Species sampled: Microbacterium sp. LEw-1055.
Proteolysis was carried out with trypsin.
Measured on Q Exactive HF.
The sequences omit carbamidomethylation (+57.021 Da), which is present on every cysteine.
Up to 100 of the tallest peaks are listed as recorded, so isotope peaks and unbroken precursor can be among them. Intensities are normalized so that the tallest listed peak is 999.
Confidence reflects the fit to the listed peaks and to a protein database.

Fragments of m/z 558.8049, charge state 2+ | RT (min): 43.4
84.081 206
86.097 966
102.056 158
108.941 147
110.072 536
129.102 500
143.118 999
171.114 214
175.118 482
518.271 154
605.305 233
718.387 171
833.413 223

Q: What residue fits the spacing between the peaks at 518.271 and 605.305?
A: A difference of 87.034 is observed; it matches serine (S), residue mass 87.032.

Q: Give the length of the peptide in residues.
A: Its length is 11 residues.

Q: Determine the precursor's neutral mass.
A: 1115.595 Da, obtained as 2 × (m/z − 1.00728).

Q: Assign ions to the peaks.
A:
mz,ion
175.118,y1+
518.271,y5+
605.305,y6+
718.387,y7+
833.413,y8+
171.114,b2+
143.118,a2+
86.097,imm. L/I

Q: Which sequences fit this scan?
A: AVLDLSGSQAR (99%)

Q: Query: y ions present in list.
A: y1, y5, y6, y7 and y8.

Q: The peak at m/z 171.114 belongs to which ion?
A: m/z: 171.114 | Ion: b2+ | Description: the first 2 residues (AV), charge 1+

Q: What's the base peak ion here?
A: Ion: a2+. m/z: 143.118. Corresponds to the first 2 residues (AV), charge 1+, minus CO.

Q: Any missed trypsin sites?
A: The peptide contains none.